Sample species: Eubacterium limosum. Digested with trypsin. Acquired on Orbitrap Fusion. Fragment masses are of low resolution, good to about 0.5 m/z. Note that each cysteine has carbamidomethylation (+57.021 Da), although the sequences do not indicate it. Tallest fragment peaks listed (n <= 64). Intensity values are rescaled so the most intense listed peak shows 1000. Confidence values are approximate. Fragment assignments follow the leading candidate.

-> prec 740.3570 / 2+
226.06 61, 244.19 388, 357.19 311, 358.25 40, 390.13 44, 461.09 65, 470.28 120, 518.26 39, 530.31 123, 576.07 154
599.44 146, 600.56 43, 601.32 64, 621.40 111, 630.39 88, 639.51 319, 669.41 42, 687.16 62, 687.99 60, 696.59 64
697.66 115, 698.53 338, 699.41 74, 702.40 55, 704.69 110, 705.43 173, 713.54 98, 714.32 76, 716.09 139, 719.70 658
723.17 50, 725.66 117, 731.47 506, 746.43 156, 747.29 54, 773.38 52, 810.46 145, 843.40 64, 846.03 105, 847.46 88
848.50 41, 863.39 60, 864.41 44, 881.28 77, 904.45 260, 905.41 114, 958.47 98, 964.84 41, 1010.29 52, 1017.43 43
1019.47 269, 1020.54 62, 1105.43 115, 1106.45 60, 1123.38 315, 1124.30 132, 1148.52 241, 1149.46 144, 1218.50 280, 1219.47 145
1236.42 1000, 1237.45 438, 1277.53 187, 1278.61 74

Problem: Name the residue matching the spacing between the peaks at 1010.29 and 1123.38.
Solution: The interval measures 113.09 and matches leucine or isoleucine (L/I), residue mass 113.08.

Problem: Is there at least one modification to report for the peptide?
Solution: No modification to report.

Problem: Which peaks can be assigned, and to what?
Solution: y2-18 = 226.06, y2 = 244.19, y3 = 357.19, y3 M+1 = 358.25, b4 = 461.09, y4 = 470.28, b5 = 576.07, y5 = 599.44, y5 M+1 = 600.56, y11-18(2+) = 630.39, y11(2+) = 639.51, y12(2+) = 704.69, precursor-18(2+) = 731.47, y6 = 746.43, y6 M+1 = 747.29, y7 = 847.46, y7 M+1 = 848.50, b8-18 = 863.39, b8 = 881.28, y8 = 904.45, y8 M+1 = 905.41, b9 = 1010.29, y9 = 1019.47, y9 M+1 = 1020.54, b10-18 = 1105.43, b10-18 M+1 = 1106.45, b10 = 1123.38, b10 M+1 = 1124.30, y10 = 1148.52, y10 M+1 = 1149.46, b11-18 = 1218.50, b11-18 M+1 = 1219.47, b11 = 1236.42, b11 M+1 = 1237.45, y11 = 1277.53, y11 M+1 = 1278.61

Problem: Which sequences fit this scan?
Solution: AMEEDGTFELLPK, 99%

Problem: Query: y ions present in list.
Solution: y2, y3, y4, y5, y6, y7, y8, y9, y10, y11 and y12.

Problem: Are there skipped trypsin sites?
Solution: Missed sites: 0.

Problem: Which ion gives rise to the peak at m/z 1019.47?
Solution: m/z 1019.47 corresponds to y9, i.e. the last 9 residues (DGTFELLPK), charge 1+.